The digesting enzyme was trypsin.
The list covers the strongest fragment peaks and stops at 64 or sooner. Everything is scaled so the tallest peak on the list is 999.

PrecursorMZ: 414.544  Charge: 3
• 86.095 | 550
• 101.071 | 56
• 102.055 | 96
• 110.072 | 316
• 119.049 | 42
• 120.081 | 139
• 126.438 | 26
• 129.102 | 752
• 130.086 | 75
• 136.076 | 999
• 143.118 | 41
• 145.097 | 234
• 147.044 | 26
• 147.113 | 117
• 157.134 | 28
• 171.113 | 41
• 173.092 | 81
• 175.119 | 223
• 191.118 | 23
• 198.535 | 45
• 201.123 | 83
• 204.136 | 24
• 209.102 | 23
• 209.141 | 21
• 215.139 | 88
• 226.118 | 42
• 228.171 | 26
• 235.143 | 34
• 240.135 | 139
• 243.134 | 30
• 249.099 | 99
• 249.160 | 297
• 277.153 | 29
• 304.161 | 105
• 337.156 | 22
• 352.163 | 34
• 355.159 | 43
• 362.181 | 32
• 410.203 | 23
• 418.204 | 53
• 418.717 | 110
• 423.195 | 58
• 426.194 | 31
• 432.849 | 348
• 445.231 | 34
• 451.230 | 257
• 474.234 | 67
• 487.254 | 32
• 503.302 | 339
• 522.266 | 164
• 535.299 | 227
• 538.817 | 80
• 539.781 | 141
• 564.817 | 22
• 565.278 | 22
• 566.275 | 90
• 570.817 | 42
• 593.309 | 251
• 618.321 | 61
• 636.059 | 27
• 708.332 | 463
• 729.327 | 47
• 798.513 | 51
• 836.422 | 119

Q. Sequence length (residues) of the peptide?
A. Residue count: 10.

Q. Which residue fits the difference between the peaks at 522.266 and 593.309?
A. Subtraction gives 71.043, which matches the residue mass of alanine (A) (71.037).

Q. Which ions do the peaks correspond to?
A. y1 at 175.119; y2 at 304.161; y3 at 451.230; y3^2 at 226.118; y4 at 522.266; y5 at 593.309; y6 at 708.332; y7 at 836.422; y7^2 at 418.717; y9^2 at 539.781; b2 at 277.153; y7-17^2 at 410.203; y8-18^2 at 474.234; b6-17^2 at 352.163; a2 at 249.160; int IE-28 at 215.139; int IE at 243.134; immonium L/I at 86.095; immonium E at 102.055; immonium F at 120.081; immonium Y at 136.076

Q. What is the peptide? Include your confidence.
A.
1. YIEKDAAFER (confidence 99%)

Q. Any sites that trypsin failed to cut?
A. n = 1; after K4.